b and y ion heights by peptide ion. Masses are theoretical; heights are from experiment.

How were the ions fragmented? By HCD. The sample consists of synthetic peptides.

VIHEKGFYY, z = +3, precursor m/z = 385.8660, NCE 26
182.081 100 y1
213.160 11 b2
345.145 5 y2
350.219 17 b3
406.227 12 b7^2
472.219 17 y7^2
479.261 8 b4
487.758 28 b8^2
528.761 23 y8^2
664.378 7 b6
806.372 4 y6
811.446 13 b7

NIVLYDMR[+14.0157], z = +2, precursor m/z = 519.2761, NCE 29
189.135 5 y1
228.134 37 b2
320.175 35 y2
327.203 16 b3
435.202 4 y3
598.265 23 y4
711.349 51 y5
810.418 100 y6

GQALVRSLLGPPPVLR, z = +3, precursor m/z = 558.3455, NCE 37
175.119 17 y1
186.087 31 b2
242.666 3 y4^2
257.124 14 b3
288.203 2 y2
291.192 17 y5^2
339.719 17 y6^2
387.271 2 y3
484.324 31 y4
581.377 69 y5
602.880 7 y11^2
625.378 4 b6
652.414 22 y12^2
678.430 31 y6
708.956 31 y13^2
712.410 7 b7
735.451 52 y7
744.475 100 y14^2
825.494 13 b8
848.535 16 y8
938.578 7 b9
961.619 3 y9
995.600 19 b10
1048.651 7 y10

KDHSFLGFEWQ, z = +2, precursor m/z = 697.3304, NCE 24
147.076 100 y1
244.129 7 b2
333.156 52 y2
381.188 6 b3
462.198 7 y3
468.220 4 b4
531.256 13 b9^2
609.267 3 y4
615.289 11 b5
624.296 46 b10^2
666.288 11 y5
728.373 23 b6
779.372 7 y6
785.394 5 b7
932.462 17 b8
1061.505 37 b9
1150.532 3 y9
1247.584 25 b10

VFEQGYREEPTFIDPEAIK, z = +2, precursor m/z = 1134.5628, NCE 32
147.113 15 y1
247.144 6 b2
260.197 16 y2
331.234 22 y3
376.187 5 b3
460.277 4 y4
504.245 1 b4
557.329 100 y5
569.762 1 b9^2
668.812 3 b11^2
672.356 8 y6
742.346 3 b12^2
785.440 2 y7
856.402 3 b14^2
880.431 3 b7
932.509 1 y8
946.973 2 y16^2
969.449 2 b16^2
1009.474 4 b8
1011.494 1 y17^2
1130.609 6 y10
1138.516 23 b9
1235.569 1 b10
1336.617 13 b11
1483.685 11 b12
1596.769 14 b13
1711.796 82 b14
1937.892 3 b16

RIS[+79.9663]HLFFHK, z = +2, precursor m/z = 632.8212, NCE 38
147.113 70 y1
270.192 28 b2
284.172 100 y2
344.171 14 b5^2
417.705 8 b6^2
431.240 33 y3
574.250 10 b4
578.309 20 y4
687.334 18 b5
691.393 22 y5
828.452 9 y6
834.402 18 b6
981.471 18 b7

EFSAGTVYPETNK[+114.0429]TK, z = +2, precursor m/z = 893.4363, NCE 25
248.160 2 y2
277.118 3 b2
364.150 4 b3
435.187 2 b4
466.246 1 y7^2
490.298 2 y3
492.209 2 b5
547.777 2 y8^2
593.257 6 b6
604.341 2 y4
676.346 2 y11^2
692.325 8 b7
705.389 5 y5
711.865 2 y12^2
755.381 7 y13^2
834.432 3 y6
855.388 6 b8
931.484 100 y7
1094.548 79 y8
1193.616 20 y9
1294.664 8 y10
1351.685 17 y11
1422.722 3 y12
1509.754 3 y13

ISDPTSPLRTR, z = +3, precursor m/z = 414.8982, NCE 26
201.123 6 b2
316.150 1 b3
415.746 2 y7^2
464.272 100 y8^2
521.786 30 y9^2
565.302 78 y10^2

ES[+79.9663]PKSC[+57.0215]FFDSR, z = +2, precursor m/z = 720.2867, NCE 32
175.119 11 y1
262.151 100 y2
377.178 7 y3
523.740 5 y8^2
524.246 11 y4
532.201 1 b8^2
572.266 28 y9^2
831.345 29 y6
918.377 84 y7
1046.472 16 y8
1143.525 2 y9

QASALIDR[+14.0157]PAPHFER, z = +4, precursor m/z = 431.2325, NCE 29
175.119 15 y1
200.103 3 b2
226.119 2 y3^2
294.648 5 y4^2
304.162 10 y2
341.854 15 y8^3
343.174 17 y5^2
380.197 7 y9^3
417.891 45 y10^3
451.230 61 y3
455.586 82 y11^3
479.265 30 y12^3
508.276 19 y13^3
512.278 27 y8^2
516.604 2 b14^3
531.955 2 y14^3
569.791 46 y9^2
588.289 25 y4
626.333 100 y10^2
682.875 65 y11^2
685.342 12 y5
718.394 16 y12^2
756.379 2 y6
761.910 5 y13^2
853.432 7 y7

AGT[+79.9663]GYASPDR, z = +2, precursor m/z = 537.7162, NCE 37
129.066 5 b2
175.119 26 y1
290.146 2 y2
310.080 5 b3
354.669 2 y6^2
367.101 1 b4
387.199 25 y3
474.231 49 y4
545.268 100 y5
708.331 32 y6
765.353 37 y7

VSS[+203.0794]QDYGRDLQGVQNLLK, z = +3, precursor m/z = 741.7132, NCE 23
147.113 12 y1
187.108 51 b2
260.197 10 y2
450.269 14 y8^2
615.382 31 y5
670.886 30 y12^2
752.418 100 y13^2
771.472 73 y7
809.931 69 y14^2
873.960 40 y15^2
899.531 33 y8
1019.016 17 y16^2